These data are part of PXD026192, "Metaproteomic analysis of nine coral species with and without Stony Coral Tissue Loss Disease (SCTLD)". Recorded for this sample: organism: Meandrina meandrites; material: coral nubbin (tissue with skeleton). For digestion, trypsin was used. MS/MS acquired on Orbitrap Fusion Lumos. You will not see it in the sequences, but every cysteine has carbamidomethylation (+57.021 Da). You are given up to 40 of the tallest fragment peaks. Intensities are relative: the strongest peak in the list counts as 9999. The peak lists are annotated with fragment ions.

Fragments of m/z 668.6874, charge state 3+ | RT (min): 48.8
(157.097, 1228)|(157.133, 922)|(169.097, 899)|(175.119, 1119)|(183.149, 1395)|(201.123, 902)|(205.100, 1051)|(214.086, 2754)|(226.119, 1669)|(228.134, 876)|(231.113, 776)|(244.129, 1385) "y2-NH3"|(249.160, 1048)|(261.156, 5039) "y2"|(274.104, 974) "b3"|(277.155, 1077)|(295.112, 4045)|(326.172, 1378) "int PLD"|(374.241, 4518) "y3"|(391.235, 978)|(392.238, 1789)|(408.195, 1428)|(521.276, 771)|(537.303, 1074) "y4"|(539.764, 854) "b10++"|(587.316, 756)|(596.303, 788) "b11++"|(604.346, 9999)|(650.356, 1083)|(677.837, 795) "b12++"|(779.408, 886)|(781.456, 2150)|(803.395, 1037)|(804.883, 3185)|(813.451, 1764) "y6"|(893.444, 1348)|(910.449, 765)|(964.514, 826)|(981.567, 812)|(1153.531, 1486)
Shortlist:
1) DGTVHDKPLDIYLYLNK (confidence 99%)
Modifications: none; Molecular formula: C92H142N22O28; Precursor error: +2.0 ppm; Cleavages seen: 7 of 16; Measured neutral mass: 2003.040 Da